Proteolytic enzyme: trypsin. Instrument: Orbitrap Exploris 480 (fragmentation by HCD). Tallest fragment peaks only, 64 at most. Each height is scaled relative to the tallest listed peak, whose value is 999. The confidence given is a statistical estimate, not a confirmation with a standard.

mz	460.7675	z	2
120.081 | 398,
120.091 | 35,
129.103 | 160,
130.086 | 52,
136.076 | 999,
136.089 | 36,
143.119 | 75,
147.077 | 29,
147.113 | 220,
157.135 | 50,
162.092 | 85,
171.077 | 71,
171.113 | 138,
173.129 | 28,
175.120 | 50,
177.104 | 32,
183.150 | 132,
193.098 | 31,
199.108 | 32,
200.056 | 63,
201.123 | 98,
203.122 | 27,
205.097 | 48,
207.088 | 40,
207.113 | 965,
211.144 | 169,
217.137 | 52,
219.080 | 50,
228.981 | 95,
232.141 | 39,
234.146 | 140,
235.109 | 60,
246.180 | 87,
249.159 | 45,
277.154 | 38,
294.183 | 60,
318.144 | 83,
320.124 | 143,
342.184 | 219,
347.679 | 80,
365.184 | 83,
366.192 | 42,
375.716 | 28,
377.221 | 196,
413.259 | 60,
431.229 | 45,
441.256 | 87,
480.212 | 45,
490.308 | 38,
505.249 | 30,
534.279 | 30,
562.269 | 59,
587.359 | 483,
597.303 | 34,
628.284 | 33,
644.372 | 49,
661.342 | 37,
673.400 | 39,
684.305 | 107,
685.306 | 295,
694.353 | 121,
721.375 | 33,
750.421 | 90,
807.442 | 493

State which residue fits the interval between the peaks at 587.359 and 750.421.
The residue mass of tyrosine (Y) is 163.063, which matches the gap of 163.062.

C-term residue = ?
That is lysine (K).

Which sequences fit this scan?
* IGYPIMVK [99%]

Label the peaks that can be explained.
  136.076 immonium Y
  807.442 y7
  587.359 y5
  147.113 y1
  342.184 int PIM
  377.221 y3
  129.103 y1-H2O
  171.113 b2
  750.421 y6
  441.256 int PIMV
  246.180 y2
  318.144 int GYP
  143.119 a2
  294.183 y5²⁺
  130.086 y1-NH3
  431.229 b4
  490.308 y4
  505.249 int YPIM
  375.716 y6²⁺

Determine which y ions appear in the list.
y1, y2, y3, y4, y5, y6 and y7.

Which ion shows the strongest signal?
m/z 136.076 corresponds to immonium Y, i.e. the immonium ion of tyrosine.

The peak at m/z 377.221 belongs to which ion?
m/z 377.221 is y3: the last 3 residues (MVK), charge 1+.